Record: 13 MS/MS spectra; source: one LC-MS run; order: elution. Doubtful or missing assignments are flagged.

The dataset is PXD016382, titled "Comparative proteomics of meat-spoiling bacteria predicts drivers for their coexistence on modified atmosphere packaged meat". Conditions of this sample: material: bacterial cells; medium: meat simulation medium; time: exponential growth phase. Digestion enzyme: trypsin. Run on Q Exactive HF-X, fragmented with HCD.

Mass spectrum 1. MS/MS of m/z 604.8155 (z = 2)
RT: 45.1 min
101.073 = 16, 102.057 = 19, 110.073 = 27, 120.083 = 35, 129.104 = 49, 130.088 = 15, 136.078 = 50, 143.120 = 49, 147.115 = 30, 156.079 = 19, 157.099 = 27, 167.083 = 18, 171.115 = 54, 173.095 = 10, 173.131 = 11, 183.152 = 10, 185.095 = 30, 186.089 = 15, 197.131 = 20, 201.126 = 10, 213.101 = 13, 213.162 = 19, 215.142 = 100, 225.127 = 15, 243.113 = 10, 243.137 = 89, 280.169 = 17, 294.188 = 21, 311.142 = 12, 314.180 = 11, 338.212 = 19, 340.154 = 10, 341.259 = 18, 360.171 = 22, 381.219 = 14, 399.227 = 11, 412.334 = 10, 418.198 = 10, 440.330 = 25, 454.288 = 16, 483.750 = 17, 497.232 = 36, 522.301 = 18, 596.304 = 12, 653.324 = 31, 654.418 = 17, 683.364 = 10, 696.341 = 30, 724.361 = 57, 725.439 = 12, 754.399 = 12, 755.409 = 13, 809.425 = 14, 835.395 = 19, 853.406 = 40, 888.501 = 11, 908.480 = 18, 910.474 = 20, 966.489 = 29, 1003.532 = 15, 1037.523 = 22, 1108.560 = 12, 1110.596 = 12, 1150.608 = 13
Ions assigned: [(102.06, "a1"), (110.07, "imm. H"), (120.08, "imm. F"), (129.10, "internal GV-28"), (156.08, "y1"), (157.10, "internal GV"), (213.10, "y2"), (215.14, "a2"), (225.13, "b2-18"), (243.14, "b2"), (338.21, "b3-18"), (360.17, "y3"), (418.20, "y8-18^2+"), (483.75, "y9^2+"), (497.23, "y4"), (596.30, "y5"), (653.32, "y6"), (724.36, "y7"), (835.40, "y8-18"), (853.41, "y8"), (966.49, "y9")]
Ranking:
* ELLEAGVHFGH	0.99
Elemental formula: C55H81N15O16 | Theoretical neutral mass: 1207.5986 Da | Intensity explained: 47% | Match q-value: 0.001 | Measured neutral mass: 1207.616 Da

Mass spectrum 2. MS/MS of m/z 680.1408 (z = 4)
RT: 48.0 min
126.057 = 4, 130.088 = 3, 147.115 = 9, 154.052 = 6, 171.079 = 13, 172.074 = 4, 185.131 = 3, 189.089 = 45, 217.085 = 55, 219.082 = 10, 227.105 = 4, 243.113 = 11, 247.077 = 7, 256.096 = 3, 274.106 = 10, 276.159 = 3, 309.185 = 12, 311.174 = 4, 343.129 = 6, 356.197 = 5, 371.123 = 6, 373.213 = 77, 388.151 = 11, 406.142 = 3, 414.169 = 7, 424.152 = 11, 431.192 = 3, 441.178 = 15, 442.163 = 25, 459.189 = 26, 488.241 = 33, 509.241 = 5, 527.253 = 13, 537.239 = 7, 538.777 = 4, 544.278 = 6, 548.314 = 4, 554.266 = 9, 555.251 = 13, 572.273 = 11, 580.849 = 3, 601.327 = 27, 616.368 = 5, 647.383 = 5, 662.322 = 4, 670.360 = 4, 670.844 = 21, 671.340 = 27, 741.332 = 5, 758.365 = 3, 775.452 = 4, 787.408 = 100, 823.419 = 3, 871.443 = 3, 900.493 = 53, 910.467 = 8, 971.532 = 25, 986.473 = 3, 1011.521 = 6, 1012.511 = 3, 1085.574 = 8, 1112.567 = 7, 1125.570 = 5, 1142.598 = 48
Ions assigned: [(130.09, "y1-17"), (147.12, "y1"), (538.78, "y10^2+"), (548.31, "y5"), (580.85, "b11^2+"), (616.37, "b12^2+"), (647.38, "y6"), (775.45, "y7"), (971.53, "b19^2+")]
Ranking:
* LKDHQVAVVGIAPVVNSDVQVSNISK via the M+1 peak	0.40
Measured neutral mass: 2716.534 Da (M+1 peak)

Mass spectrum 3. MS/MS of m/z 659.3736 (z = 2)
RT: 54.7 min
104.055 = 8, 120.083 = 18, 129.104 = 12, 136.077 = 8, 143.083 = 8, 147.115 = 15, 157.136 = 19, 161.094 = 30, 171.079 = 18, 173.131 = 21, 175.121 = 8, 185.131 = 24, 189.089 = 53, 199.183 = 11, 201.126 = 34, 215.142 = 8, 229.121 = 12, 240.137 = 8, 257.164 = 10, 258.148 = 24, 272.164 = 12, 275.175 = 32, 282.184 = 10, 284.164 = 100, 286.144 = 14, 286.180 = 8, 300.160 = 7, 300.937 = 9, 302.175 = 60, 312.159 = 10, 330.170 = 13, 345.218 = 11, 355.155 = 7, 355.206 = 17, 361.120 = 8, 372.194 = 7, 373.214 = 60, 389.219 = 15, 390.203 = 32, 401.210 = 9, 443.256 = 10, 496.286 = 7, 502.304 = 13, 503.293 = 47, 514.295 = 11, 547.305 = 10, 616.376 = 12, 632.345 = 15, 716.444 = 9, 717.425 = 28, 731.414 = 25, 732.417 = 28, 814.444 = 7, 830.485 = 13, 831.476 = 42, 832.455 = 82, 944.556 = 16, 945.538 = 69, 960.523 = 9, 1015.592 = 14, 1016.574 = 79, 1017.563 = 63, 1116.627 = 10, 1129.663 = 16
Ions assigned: [(129.10, "y1-18"), (147.12, "y1"), (157.14, "internal LA-28"), (161.09, "a2"), (171.08, "b2-18"), (173.13, "internal SL-28"), (185.13, "internal LA"), (189.09, "b2"), (201.13, "internal SL"), (215.14, "internal TI"), (229.12, "internal ID"), (257.16, "y2-18"), (258.15, "y2-17"), (272.16, "internal SLA"), (275.18, "y2"), (284.16, "b3-18"), (300.16, "internal AID"), (302.18, "b3"), (312.16, "internal IDT-18"), (330.17, "internal IDT"), (345.22, "a4"), (355.21, "b4-18"), (372.19, "y3-18"), (373.21, "b4"), (390.20, "y3"), (401.21, "internal AIDT"), (443.26, "internal IDTI"), (503.29, "y4"), (616.38, "y5"), (717.43, "y6"), (814.44, "y7-18"), (832.46, "y7"), (945.54, "y8"), (1016.57, "y9"), (1129.66, "y10")]
Ranking:
* TSLAIDTILN(+0.98)QK	0.65
* TSIAIDTIIN(+0.98)QK	0.30
I/L variants: identical fragment masses.
Measured neutral mass: 1316.733 Da

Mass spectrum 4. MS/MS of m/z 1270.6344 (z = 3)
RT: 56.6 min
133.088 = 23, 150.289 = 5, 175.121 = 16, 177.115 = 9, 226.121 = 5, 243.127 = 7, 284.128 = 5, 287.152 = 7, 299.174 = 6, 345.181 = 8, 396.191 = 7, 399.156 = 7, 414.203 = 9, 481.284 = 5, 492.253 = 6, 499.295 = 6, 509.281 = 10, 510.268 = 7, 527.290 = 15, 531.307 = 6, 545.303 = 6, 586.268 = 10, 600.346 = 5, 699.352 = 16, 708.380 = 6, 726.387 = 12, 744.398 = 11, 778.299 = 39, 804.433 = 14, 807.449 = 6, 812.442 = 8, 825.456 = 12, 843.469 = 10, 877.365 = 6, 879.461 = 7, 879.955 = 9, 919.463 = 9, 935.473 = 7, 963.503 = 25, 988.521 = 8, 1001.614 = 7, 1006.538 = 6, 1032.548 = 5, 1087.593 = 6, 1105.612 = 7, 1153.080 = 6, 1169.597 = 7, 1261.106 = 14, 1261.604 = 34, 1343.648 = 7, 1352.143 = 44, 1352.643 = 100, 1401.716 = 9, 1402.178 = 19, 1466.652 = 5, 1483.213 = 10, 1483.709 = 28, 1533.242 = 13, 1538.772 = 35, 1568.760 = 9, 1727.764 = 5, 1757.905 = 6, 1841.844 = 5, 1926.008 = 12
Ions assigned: [(175.12, "y1"), (226.12, "b3-18"), (284.13, "internal PAD"), (299.17, "internal QAV"), (345.18, "b4"), (399.16, "internal PADD"), (414.20, "b5-18"), (527.29, "b6-18"), (545.30, "b6"), (726.39, "b8-18"), (744.40, "b8"), (804.43, "y7"), (825.46, "b9-18"), (843.47, "b9"), (879.46, "y16^2+"), (879.96, "y16^2+ 13C"), (919.46, "y8"), (963.50, "y18^2+"), (988.52, "b10-18"), (1006.54, "b10"), (1032.55, "y9"), (1087.59, "b11-18"), (1105.61, "b11"), (1153.08, "y21^2+"), (1169.60, "y10"), (1343.65, "y25-17^2+"), (1352.14, "y25^2+"), (1352.64, "y25^2+ 13C"), (1483.21, "y27^2+"), (1483.71, "y27^2+ 13C"), (1757.91, "y16"), (1926.01, "y18")]
Ranking:
* GSVTSIQAVYVPADDYTDPAPATTFAHLDATTNLER via the M+2 peak	0.90
Elemental formula: C167H255N43O59 | Theoretical neutral mass: 3806.8275 Da | Intensity explained: 55% | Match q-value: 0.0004 | Measured neutral mass: 3808.881 Da (M+2 peak)

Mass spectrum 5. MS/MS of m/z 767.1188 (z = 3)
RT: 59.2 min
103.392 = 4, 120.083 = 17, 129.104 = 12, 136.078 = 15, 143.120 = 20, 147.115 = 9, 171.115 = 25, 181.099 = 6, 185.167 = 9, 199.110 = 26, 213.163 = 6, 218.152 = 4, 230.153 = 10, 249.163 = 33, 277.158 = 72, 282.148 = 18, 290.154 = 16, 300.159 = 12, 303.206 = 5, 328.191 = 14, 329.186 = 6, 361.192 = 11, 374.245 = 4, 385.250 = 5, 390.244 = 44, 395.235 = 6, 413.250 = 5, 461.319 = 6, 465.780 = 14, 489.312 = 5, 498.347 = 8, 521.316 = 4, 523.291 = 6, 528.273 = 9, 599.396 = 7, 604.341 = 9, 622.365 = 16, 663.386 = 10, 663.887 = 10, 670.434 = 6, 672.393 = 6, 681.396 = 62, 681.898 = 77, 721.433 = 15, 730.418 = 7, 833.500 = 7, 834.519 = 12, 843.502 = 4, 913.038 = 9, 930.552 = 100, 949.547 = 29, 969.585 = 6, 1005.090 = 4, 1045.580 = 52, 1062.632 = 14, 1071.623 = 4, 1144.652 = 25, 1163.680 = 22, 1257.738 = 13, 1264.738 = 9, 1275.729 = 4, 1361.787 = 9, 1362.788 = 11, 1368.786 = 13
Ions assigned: [(120.08, "imm. F"), (129.10, "y1-18"), (147.12, "y1"), (218.15, "y2"), (282.15, "internal EGL-18"), (290.15, "b3"), (300.16, "internal EGL"), (328.19, "internal VDL"), (329.19, "internal GGIT"), (361.19, "b4"), (413.25, "y8-18^2+"), (465.78, "b10^2+"), (730.42, "y7"), (843.50, "y8"), (913.04, "y18^2+"), (930.55, "b10"), (969.59, "y19^2+"), (1005.09, "y20^2+"), (1071.62, "y10"), (1368.79, "y13")]
Ranking:
* AAFALGGITKPTVDLLNEGLVAK via the M+1 peak	0.90
Elemental formula: C105H176N26O31 | Theoretical neutral mass: 2297.2995 Da | Intensity explained: 28% | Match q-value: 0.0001 | Measured neutral mass: 2298.335 Da (M+1 peak)

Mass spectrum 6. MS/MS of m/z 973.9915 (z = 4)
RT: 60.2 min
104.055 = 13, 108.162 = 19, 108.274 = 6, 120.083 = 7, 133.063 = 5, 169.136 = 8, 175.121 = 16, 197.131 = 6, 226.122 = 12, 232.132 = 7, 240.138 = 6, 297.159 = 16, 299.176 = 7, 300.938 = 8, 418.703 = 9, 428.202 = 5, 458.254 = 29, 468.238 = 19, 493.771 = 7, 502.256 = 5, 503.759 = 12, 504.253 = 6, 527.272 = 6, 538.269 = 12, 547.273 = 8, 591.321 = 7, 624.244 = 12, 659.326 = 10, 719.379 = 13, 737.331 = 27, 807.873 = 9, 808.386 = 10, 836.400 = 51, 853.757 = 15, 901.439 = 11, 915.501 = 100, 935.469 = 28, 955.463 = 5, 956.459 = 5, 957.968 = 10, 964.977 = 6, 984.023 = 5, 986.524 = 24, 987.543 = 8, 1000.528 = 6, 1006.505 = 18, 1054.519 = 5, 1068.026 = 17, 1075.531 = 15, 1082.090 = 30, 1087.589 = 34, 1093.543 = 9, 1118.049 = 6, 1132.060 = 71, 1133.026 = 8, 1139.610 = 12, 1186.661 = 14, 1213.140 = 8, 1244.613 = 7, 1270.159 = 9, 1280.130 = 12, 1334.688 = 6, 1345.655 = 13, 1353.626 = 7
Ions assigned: [(104.06, "imm. M"), (120.08, "imm. F"), (169.14, "internal PV-28"), (175.12, "y1"), (197.13, "internal PV"), (299.18, "internal NAL"), (418.70, "b8^2+"), (458.25, "y8^2+"), (468.24, "b9^2+"), (493.77, "y9^2+"), (503.76, "b10^2+"), (538.27, "b11-18^2+"), (547.27, "b11^2+"), (591.32, "y5"), (624.24, "b6"), (719.38, "y6"), (737.33, "b7"), (807.87, "b15^2+"), (836.40, "b8"), (915.50, "y8"), (935.47, "b9"), (984.02, "y19^2+"), (1006.51, "b10"), (1075.53, "b11-18"), (1082.09, "y21^2+"), (1087.59, "y10"), (1093.54, "b11"), (1139.61, "y22^2+"), (1186.66, "y11"), (1213.14, "y23^2+"), (1270.16, "y24^2+"), (1334.69, "y25^2+"), (1353.63, "b13")]
Ranking:
* DAHDNALVVASMENFDPVGIHTGDSIVTAPVQTLSDR via the M+1 peak	0.99
Elemental formula: C166H263N47O59S | Theoretical neutral mass: 3890.8745 Da | Intensity explained: 62% | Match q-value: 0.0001 | Measured neutral mass: 3891.937 Da (M+1 peak)

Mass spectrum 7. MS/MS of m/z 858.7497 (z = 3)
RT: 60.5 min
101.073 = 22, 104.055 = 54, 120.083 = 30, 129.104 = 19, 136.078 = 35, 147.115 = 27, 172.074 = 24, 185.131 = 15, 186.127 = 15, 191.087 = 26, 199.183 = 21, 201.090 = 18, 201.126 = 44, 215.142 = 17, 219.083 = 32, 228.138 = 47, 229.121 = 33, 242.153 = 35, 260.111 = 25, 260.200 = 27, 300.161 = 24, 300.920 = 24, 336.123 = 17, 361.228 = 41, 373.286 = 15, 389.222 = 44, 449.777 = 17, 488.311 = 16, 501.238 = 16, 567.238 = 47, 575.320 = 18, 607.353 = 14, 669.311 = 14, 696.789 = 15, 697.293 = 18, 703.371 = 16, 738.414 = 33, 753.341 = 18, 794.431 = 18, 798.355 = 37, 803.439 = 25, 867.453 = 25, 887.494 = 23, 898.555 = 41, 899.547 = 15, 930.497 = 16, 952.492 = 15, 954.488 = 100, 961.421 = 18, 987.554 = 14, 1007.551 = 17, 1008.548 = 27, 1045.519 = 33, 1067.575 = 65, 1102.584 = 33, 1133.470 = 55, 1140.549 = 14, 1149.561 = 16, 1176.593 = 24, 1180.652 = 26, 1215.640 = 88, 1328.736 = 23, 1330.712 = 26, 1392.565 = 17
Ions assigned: [(101.07, "imm. Q"), (104.06, "imm. M"), (129.10, "y1-18"), (136.08, "imm. Y"), (147.12, "y1"), (260.20, "y2"), (300.16, "internal GIE"), (336.12, "internal YGD"), (373.29, "y3"), (488.31, "y4"), (696.79, "b12^2+"), (697.29, "b12^2+ 13C"), (738.41, "y6"), (753.34, "b13^2+"), (867.45, "y7"), (954.49, "y8"), (961.42, "b17^2+"), (1045.52, "y18^2+"), (1067.58, "y9"), (1180.65, "y10"), (1392.57, "b12")]
Ranking:
* MVHN(+0.98)GIEYGDM(+15.99)QLISESYDILK via the M+2 peak	0.80
* MVHNGIEYGDM(+15.99)Q(+0.98)LISESYDILK via the M+2 peak	0.10
Measured neutral mass: 2573.227 Da (M+2 peak)

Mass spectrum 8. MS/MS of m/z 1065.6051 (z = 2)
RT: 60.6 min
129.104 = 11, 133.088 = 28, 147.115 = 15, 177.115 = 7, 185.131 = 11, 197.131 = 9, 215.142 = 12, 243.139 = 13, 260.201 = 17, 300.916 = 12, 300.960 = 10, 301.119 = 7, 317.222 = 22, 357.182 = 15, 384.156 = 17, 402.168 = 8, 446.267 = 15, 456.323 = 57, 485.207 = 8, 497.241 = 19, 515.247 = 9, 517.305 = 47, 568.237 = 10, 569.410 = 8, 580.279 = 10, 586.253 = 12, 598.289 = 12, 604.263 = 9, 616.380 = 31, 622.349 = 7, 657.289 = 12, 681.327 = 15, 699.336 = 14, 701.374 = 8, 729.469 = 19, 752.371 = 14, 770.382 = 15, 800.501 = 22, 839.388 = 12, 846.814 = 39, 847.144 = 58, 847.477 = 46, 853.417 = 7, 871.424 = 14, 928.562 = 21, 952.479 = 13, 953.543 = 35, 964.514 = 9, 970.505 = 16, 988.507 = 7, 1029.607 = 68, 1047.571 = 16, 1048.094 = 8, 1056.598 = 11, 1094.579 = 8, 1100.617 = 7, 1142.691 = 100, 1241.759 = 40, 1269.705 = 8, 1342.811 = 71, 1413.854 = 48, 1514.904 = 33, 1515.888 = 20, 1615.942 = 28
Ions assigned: [(129.10, "y1-18"), (147.12, "y1"), (185.13, "b2"), (197.13, "internal LT-18"), (215.14, "internal LT"), (260.20, "y2"), (301.12, "internal AGDG"), (317.22, "y3"), (357.18, "b4"), (446.27, "y4"), (497.24, "b6-18"), (515.25, "b6"), (517.31, "y5"), (598.29, "b7-18"), (616.38, "y6"), (699.34, "b8-18"), (770.38, "b9-18"), (800.50, "y8"), (871.42, "b10-18"), (928.56, "y9"), (970.51, "b11-18"), (988.51, "b11"), (1029.61, "y10"), (1056.60, "parent-18^2+"), (1142.69, "y11"), (1241.76, "y12"), (1342.81, "y13"), (1413.85, "y14"), (1514.90, "y15"), (1615.94, "y16")]
Ranking:
* IAGDGTTTATVLTQAIVAEGLK	0.99
Elemental formula: C92H160N24O33 | Theoretical neutral mass: 2129.1580 Da | Intensity explained: 57% | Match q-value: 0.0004 | Measured neutral mass: 2129.196 Da

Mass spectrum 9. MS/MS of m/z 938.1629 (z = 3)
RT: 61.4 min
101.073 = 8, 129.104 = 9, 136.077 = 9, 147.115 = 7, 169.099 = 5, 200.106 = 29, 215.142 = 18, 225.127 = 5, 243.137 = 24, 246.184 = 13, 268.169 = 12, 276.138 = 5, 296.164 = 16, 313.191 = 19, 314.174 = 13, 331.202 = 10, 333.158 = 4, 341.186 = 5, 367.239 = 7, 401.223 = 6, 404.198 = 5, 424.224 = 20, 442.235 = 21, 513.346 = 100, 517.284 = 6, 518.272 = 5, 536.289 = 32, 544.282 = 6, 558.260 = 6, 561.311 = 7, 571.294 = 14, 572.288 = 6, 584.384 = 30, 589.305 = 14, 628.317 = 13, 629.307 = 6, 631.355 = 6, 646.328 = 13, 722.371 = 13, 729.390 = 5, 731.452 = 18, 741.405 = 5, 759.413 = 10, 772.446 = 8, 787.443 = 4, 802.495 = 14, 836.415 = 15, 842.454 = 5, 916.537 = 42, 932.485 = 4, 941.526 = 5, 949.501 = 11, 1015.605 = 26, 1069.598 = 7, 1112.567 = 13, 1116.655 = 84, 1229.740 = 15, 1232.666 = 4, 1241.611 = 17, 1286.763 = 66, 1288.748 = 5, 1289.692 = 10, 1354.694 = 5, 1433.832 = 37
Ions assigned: [(136.08, "imm. Y"), (536.29, "y4"), (631.36, "b7"), (722.37, "y5"), (729.39, "b15^2+"), (836.42, "y6"), (949.50, "y7"), (1069.60, "b11"), (1112.57, "y8"), (1232.67, "b12"), (1241.61, "y9"), (1289.69, "b13"), (1354.69, "y10")]
Ranking:
* SAGSSIKPLLDYGPAIEYLNWPTYR via the M+1 peak	0.90
Elemental formula: C131H195N31O38 | Theoretical neutral mass: 2810.4279 Da | Intensity explained: 15% | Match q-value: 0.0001 | Measured neutral mass: 2811.467 Da (M+1 peak)

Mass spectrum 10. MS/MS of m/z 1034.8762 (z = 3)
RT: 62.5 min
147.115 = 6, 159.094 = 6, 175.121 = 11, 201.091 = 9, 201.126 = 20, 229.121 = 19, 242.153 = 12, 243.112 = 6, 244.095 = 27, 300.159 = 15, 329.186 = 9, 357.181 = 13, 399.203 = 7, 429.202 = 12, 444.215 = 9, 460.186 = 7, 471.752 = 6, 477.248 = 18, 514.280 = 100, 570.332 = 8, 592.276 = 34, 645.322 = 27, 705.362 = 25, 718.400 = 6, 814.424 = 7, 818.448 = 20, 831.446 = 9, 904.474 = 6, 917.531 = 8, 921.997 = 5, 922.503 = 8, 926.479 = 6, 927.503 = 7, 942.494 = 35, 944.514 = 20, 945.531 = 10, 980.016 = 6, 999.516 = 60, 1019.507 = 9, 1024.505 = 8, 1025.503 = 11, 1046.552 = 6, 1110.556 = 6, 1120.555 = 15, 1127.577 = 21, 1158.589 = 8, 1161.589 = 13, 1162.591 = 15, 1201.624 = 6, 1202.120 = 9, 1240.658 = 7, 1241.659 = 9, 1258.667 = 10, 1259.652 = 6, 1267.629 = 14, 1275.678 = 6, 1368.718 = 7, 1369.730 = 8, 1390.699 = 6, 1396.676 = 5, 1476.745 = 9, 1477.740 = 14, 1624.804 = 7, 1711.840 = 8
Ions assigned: [(175.12, "y1"), (242.15, "internal LGA"), (243.11, "internal GGQ"), (244.10, "internal GGE"), (300.16, "internal GEL"), (357.18, "internal GGEL"), (471.75, "y9^2+"), (514.28, "y5"), (570.33, "b6"), (645.32, "y6"), (814.42, "b8-17"), (831.45, "b8"), (927.50, "b9-17"), (942.49, "y9"), (999.52, "y10"), (1110.56, "y11-17"), (1127.58, "y11"), (1240.66, "y12"), (1241.66, "y12 13C"), (1368.72, "y14"), (1369.73, "y14 13C")]
Ranking:
* LAQSGINFIGMGVSGGELGALQGPSLMPGGQR via the M+3 peak	0.85
Elemental formula: C133H219N39O42S2 | Theoretical neutral mass: 3098.5641 Da | Intensity explained: 46% | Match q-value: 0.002 | Measured neutral mass: 3101.607 Da (M+3 peak)

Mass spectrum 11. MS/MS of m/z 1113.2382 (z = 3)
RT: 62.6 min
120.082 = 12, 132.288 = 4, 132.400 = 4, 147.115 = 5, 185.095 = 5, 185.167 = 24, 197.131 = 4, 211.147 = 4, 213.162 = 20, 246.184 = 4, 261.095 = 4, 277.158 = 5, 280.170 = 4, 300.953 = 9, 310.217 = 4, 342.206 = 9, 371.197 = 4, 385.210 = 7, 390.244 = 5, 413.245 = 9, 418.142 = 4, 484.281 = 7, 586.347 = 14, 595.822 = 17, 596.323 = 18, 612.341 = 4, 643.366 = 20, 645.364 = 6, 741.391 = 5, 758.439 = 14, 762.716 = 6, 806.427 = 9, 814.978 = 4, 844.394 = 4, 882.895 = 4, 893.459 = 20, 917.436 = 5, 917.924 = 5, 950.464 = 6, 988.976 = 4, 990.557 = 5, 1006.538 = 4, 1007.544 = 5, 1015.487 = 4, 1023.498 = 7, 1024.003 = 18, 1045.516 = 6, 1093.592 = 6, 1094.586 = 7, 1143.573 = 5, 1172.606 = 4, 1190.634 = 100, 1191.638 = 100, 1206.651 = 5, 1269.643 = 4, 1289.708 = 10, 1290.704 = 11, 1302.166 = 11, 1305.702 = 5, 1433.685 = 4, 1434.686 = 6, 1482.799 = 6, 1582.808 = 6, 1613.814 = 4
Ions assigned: [(120.08, "imm. F"), (147.12, "y1"), (185.10, "internal PS"), (185.17, "a2"), (197.13, "internal VP"), (213.16, "b2"), (246.18, "y2"), (277.16, "internal YL"), (342.21, "b3"), (371.20, "internal VEAA"), (385.21, "internal PSIS"), (413.25, "b4"), (418.14, "internal MDGN"), (484.28, "b5"), (586.35, "y5"), (595.82, "y11^2+"), (596.32, "y11^2+ 13C"), (612.34, "b7"), (643.37, "y6"), (645.36, "y12^2+"), (741.39, "b8"), (806.43, "y7"), (893.46, "y8"), (1006.54, "y9"), (1007.54, "y9 13C"), (1023.50, "b19^2+"), (1024.00, "b19^2+ 13C"), (1093.59, "y10"), (1094.59, "y10 13C"), (1190.63, "y11"), (1191.64, "y11 13C"), (1289.71, "y12"), (1290.70, "y12 13C")]
Ranking:
* LVEAAGAEYLHIDVMDGNFVPSISYGPGWVK via the M+3 peak	0.85
Elemental formula: C154H228N36O45S | Theoretical neutral mass: 3333.6380 Da | Intensity explained: 75% | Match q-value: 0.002 | Protein: Ribulose-phosphate 3-epimerase (rpe, A0A9Q3SYJ6) | Measured neutral mass: 3336.693 Da (M+3 peak)

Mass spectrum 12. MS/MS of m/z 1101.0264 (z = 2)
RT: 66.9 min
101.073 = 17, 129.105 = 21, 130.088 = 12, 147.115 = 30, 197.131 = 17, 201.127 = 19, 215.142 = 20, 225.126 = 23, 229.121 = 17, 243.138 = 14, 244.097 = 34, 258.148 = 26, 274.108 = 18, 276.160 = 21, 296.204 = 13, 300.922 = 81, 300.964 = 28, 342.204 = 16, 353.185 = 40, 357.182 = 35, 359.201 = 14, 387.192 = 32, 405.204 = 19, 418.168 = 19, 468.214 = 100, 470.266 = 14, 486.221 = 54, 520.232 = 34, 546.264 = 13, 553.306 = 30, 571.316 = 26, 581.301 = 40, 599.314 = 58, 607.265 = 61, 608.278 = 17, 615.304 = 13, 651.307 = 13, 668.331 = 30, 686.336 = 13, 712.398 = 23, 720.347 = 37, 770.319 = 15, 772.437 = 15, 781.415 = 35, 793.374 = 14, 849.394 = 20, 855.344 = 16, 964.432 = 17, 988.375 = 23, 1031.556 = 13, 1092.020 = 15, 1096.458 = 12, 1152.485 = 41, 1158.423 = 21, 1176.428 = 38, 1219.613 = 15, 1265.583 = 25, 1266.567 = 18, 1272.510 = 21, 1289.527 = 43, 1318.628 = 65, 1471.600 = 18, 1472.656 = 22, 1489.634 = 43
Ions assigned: [(101.07, "imm. Q"), (129.11, "y1-18"), (130.09, "y1-17"), (147.12, "y1"), (201.13, "internal IS"), (215.14, "a2"), (225.13, "b2-18"), (229.12, "internal DI"), (243.14, "b2"), (244.10, "internal QD"), (258.15, "y2-18"), (276.16, "y2"), (342.20, "internal DII"), (353.19, "b3-18"), (357.18, "internal LQD"), (387.19, "y3-18"), (405.20, "y3"), (468.21, "b4-18"), (470.27, "internal LQDI"), (486.22, "b4"), (520.23, "y4"), (571.32, "a5"), (581.30, "b5-18"), (599.31, "b5"), (607.27, "y5"), (712.40, "b6"), (720.35, "y6"), (781.42, "b7-18"), (793.37, "y14-17^2+"), (849.39, "y7"), (988.38, "y8"), (1092.02, "parent-18^2+"), (1158.42, "y10-18"), (1176.43, "y10"), (1272.51, "y11-17"), (1289.53, "y11"), (1489.63, "y13")]
Ranking:
* ELQDIISILGMDELSDEEK plus an aluminium ion in place of three protons (+23.958 Da), site not determined	0.90
Measured neutral mass: 2200.038 Da

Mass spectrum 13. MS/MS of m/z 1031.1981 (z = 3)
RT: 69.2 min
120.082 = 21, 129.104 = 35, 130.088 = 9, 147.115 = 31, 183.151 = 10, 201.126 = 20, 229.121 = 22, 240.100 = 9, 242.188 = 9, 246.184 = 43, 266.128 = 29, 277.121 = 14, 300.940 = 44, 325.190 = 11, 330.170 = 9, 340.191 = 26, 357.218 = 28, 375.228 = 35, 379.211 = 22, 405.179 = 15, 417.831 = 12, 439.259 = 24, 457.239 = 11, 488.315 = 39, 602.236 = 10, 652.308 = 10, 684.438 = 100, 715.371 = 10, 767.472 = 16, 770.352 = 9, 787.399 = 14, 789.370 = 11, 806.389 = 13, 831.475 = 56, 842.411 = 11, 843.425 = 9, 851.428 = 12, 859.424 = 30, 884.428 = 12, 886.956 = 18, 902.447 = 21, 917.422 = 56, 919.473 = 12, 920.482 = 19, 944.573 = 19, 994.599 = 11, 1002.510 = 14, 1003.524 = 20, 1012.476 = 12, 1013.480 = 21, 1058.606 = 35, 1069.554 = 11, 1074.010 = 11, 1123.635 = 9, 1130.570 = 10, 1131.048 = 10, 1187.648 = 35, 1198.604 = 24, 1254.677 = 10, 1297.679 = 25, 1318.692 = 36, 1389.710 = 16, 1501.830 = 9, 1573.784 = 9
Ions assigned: [(120.08, "imm. F"), (129.10, "y1-18"), (130.09, "y1-17"), (147.12, "y1"), (201.13, "internal EV-28"), (229.12, "internal EV"), (242.19, "b2"), (246.18, "y2"), (277.12, "internal FE"), (340.19, "internal EPL"), (357.22, "y3-18"), (375.23, "y3"), (405.18, "internal FEQ"), (439.26, "internal PLEV"), (488.32, "y4"), (684.44, "y6"), (715.37, "internal PLEVFE"), (767.47, "y7-64"), (787.40, "b14^2+"), (831.48, "y7"), (842.41, "b8-17"), (851.43, "b15^2+"), (859.42, "b8"), (886.96, "b16^2+"), (944.57, "y8"), (994.60, "y9-64"), (1002.51, "y17-18^2+"), (1058.61, "y9"), (1069.55, "b10"), (1074.01, "b19^2+"), (1130.57, "b20^2+"), (1187.65, "y10"), (1198.60, "b11"), (1297.68, "b12"), (1318.69, "y11"), (1389.71, "y12"), (1573.78, "b14")]
Ranking:
* IKESTGNEPLEVFEQAMENIM(+15.99)PVLEVK via the M+1 peak	0.99
Elemental formula: C135H220N32O46S2 | Theoretical neutral mass: 3089.5301 Da | Intensity explained: 67% | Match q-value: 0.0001 | Protein: Small ribosomal subunit protein uS7 (rpsG, A0AB35G099) | Measured neutral mass: 3090.572 Da (M+1 peak)